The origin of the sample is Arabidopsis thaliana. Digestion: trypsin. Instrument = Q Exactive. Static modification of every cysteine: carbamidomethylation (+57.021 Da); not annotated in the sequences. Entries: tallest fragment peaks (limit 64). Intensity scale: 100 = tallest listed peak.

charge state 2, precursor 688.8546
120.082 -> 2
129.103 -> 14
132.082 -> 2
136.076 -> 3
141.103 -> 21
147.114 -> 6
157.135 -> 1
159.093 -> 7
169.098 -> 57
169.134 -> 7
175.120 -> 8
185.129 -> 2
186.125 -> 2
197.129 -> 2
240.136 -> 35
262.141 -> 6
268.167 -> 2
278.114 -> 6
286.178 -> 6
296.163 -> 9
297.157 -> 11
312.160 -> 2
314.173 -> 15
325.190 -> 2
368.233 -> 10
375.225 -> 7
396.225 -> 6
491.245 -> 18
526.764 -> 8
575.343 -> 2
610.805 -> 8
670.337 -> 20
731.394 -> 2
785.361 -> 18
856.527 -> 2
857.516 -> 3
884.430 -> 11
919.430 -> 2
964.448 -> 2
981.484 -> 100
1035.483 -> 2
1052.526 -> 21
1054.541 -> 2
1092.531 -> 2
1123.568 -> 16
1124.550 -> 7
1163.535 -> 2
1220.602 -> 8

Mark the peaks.
y1+ 175.120, y5+ 670.337, y6+ 785.361, y7+ 884.430, y8+ 981.484, y8++ 491.245, y9+ 1052.526, y9++ 526.764, y10+ 1123.568, y11+ 1220.602, y11++ 610.805, b4+ 325.190, b5+ 396.225, y8-NH3+ 964.448, y9-NH3+ 1035.483, a2+ 129.103, a5+ 368.233, PA-CO internal 141.103, PA internal 169.098, VP-CO internal 169.134, VP internal 197.129, PAA internal 240.136, VPA internal 268.167, immonium F 120.082, immonium Y 136.076

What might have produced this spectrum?
GVPAAPVDNFYAR, 0.99

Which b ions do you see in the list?
b4 and b5.

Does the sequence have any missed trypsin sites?
No site was missed.